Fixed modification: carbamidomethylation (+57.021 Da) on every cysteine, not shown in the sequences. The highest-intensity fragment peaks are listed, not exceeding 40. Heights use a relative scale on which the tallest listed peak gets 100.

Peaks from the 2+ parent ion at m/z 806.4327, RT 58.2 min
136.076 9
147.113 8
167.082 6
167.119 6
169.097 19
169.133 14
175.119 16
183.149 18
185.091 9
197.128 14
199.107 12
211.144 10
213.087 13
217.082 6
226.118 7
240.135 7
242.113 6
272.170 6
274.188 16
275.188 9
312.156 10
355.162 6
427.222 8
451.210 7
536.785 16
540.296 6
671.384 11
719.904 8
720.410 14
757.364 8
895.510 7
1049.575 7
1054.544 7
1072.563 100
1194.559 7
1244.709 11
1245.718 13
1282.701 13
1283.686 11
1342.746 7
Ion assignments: 175.119 y1, 272.170 y2, 1072.563 y10, 536.785 y10^2, 1282.701 y12, 427.222 b4, 1054.544 y10-H2O, 197.128 b2-H2O, 312.156 b3-H2O, 169.097 internal AP, 183.149 internal PI-CO, 185.091 internal DP-CO, 199.107 internal PT, 211.144 internal PI, 213.087 internal DP, 217.082 internal TD
Potential peptides:
* LTDPIPTTETSIAPR 0.90
Molecular formula: C70H118N18O25 | Monoisotopic mass: 1610.8516 Da | Error: -0.4 ppm | Explained intensity: 57% | Backbone bonds with an ion: 5 of 14 | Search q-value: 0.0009 | Source protein: AP2-associated protein kinase 1 (Aak1, Q3UHJ0) | Protein positions: 353-367 | Neutral mass: 1610.851 Da

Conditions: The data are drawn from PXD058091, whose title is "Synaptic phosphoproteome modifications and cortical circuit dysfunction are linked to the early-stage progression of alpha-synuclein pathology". This one is from Mus musculus. Cleaved with trypsin. The spectra come from Orbitrap Fusion Lumos, and fragmentation was by HCD.